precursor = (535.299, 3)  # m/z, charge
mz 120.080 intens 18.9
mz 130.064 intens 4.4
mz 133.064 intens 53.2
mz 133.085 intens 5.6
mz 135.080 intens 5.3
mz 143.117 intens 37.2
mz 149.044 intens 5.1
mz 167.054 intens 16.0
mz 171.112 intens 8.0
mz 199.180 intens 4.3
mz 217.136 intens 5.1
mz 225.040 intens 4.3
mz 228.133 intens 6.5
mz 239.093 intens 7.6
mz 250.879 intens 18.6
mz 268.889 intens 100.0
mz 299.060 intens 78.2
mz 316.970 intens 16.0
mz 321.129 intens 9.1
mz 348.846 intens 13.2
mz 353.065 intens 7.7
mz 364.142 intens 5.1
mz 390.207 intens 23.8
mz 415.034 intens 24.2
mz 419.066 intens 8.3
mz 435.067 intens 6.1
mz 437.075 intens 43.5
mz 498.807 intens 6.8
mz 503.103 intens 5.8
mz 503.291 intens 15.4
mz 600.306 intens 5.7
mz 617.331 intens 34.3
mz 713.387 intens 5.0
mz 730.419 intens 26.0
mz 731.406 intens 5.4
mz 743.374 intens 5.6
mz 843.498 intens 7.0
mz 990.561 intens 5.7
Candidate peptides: {"GLGLDASFLLNITNR": "99%"}
Modified residues: none | Molecular formula: C71H118N20O22 | Share of listed intensity explained: 30% | Bonds covered: 8 of 14 | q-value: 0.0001 | Species: Saccharomyces cerevisiae
Matched peaks: 120.080 immonium F; 143.117 a2; 171.112 b2; 228.133 b3; 390.207 y3; 503.291 y4; 600.306 y5-NH3; 617.331 y5; 713.387 y6-NH3; 730.419 y6; 743.374 b8-H2O; 843.498 y7; 990.561 y8

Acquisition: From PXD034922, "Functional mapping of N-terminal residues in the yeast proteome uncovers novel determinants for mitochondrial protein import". The sample is from Saccharomyces cerevisiae. Recorded for this sample: strain: BY4741; material: cells; genotype: ARD1-protein A tagged; treatment: bait Ard1p (NatA); extract: IgG affinity purification of translating ribosomes (sel-TRAP). Digestion was done with trypsin. Recorded with HCD fragmentation (instrument: Q Exactive).